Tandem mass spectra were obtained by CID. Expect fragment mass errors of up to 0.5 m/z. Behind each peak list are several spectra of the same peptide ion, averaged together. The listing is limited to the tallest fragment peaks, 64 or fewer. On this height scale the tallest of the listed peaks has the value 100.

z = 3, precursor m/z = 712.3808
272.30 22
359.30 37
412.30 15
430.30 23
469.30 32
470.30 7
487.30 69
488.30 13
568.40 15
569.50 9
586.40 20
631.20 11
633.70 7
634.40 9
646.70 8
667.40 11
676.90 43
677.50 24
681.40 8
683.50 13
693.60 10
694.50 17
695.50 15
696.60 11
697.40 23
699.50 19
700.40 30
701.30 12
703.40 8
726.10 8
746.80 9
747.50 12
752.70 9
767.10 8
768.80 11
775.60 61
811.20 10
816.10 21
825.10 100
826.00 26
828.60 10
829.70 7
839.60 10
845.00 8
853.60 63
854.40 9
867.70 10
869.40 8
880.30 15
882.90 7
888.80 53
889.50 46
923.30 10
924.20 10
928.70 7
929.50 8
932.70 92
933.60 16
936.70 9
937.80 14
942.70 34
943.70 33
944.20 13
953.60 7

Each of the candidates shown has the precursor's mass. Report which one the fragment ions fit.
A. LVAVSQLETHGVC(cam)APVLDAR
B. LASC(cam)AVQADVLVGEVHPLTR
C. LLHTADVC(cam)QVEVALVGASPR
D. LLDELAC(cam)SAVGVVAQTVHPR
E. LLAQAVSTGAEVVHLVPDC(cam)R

It is C, LLHTADVC(cam)QVEVALVGASPR. Matched b and y fragment ions: 3 for A, 6 for B, 16 for C, 2 for D and 2 for E.

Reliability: 99%
Ions assigned:
272.30 → y2
359.30 → y3
412.30 → y4-18
430.30 → y4
469.30 → y5-18
487.30 → y5
488.30 → y5 13C
568.40 → y6-18
586.40 → y6
683.50 → b12^2
693.60 → y13^2
699.50 → y7
775.60 → b14^2
825.10 → b15^2
853.60 → b16^2
888.80 → b17^2
932.70 → b18^2